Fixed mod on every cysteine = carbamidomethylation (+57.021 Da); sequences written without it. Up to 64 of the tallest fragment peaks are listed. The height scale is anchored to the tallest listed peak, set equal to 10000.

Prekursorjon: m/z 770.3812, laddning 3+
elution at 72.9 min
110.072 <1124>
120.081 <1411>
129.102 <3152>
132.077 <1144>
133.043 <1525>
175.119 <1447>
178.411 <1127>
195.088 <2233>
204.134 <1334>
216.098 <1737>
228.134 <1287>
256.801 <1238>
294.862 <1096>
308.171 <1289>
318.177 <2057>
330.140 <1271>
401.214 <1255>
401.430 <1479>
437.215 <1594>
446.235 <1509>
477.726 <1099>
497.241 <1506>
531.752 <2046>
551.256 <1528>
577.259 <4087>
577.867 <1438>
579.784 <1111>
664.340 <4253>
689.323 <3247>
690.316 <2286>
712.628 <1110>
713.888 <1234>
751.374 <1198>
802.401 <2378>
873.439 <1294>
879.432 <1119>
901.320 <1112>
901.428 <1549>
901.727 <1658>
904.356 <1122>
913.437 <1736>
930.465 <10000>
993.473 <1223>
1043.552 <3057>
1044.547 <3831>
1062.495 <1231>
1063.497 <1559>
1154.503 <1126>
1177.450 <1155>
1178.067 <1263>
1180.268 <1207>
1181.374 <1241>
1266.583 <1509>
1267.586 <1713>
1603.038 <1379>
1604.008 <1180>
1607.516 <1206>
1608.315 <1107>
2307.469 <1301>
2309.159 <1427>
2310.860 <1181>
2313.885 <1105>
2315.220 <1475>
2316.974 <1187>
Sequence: GHLENISQNCLIGAINEQNGK, confident, 99%
Calculated monoisotopic mass: 2308.1230 Da; Bond coverage: 17 of 20; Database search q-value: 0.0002; Protein: Aconitate hydratase, mitochondrial (A0A0F7SWH2); Residues: 607-627; Protein's organism: Phaffia rhodozyma; Neutral mass: 2308.122 Da
Peak labels: 204.134 -> y2, 318.177 -> y3, 446.235 -> y4, 689.323 -> y6, 802.401 -> y7, 873.439 -> y8, 930.465 -> y9, 1043.552 -> y10, 195.088 -> b2, 308.171 -> b3, 437.215 -> b4, 551.256 -> b5, 664.340 -> b6, 751.374 -> b7, 879.432 -> b8, 993.473 -> b9, 497.241 -> b9^2, 577.259 -> b10^2, 1266.583 -> b11, 129.102 -> y1-18, 913.437 -> y9-17, 216.098 -> SQ internal, 228.134 -> NI internal, 330.140 -> SQN internal, 110.072 -> immonium H, 133.043 -> immonium C(cam), 1044.547 -> y10 M+1, 1267.586 -> b11 M+1

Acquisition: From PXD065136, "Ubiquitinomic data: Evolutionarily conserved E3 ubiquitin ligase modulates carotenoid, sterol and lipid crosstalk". organism=Phaffia rhodozyma. Experimental condition: strain: CBS 6938; material: cells; time: 12 h culture; extract: K-ε-GG ubiquitin remnant peptide enrichment. Digestion was done with trypsin. MS instrument: Q Exactive HF-X | fragmentation: HCD.